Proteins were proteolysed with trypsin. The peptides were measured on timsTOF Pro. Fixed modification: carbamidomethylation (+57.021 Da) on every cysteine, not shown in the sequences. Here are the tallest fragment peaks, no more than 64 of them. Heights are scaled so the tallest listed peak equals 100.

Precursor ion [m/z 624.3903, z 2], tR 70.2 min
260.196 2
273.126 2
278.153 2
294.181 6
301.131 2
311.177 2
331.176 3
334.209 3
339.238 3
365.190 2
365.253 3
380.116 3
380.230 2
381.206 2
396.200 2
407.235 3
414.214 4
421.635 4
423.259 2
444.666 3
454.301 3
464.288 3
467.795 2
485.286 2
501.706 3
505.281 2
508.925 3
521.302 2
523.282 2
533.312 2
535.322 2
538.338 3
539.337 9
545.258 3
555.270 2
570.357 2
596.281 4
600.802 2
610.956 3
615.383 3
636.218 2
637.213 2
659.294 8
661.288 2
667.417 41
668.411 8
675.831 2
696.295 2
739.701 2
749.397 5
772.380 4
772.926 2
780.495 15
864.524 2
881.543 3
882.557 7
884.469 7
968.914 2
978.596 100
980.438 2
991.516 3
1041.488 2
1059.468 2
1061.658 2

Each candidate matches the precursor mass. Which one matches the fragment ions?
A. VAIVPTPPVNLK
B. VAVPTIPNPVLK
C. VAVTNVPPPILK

The answer is B. b and y ions matched in the spectrum: 5 for A, 8 for B and 3 for C.

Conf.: 99%
Peak annotations:
- y2+, 260.196
- y6++, 334.209
- int. PTIPN, 523.282
- y10++, 539.337
- y5+, 570.357
- precursor-H2O++, 615.383
- y6+, 667.417
- y7+, 780.495
- y8-NH3+, 864.524
- y8+, 881.543
- y9+, 978.596